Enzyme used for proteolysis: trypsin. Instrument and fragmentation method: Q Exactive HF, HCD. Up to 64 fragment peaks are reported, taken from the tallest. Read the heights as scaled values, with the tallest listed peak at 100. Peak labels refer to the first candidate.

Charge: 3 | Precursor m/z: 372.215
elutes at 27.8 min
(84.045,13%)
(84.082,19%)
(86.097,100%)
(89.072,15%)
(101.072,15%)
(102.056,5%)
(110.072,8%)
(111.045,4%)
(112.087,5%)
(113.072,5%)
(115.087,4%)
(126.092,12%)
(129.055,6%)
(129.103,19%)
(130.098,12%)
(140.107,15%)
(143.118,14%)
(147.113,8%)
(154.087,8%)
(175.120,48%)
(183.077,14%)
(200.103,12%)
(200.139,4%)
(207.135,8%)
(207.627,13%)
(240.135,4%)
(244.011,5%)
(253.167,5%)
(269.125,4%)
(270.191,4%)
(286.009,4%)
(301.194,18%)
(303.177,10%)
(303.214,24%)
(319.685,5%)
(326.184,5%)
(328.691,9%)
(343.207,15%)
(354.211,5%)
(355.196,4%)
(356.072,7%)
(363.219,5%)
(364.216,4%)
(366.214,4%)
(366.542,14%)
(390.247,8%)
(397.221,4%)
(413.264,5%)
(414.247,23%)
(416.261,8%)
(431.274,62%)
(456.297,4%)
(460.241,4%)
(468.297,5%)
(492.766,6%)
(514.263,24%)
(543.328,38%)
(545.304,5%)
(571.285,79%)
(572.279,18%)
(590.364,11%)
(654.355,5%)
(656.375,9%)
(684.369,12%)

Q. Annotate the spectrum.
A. 84.045 imm E-H2O, 84.082 imm K-NH3, 86.097 imm L/I, 101.072 imm Q, 102.056 imm E, 112.087 imm R-NH3, 175.120 y1, 207.627 y3-NH3^2+, 253.167 b2-NH3, 270.191 b2, 301.194 y5^2+, 303.214 y2, 366.214 p-H2O^3+, 366.542 p-NH3^3+, 413.264 y3-H2O, 414.247 y3-NH3, 431.274 y3, 492.766 y8-NH3^2+, 514.263 b4, 571.285 b5, 656.375 a6, 684.369 b6

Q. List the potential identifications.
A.
#1 LREDGIQKR	0.99

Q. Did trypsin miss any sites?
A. missed=2; after R2 and K8.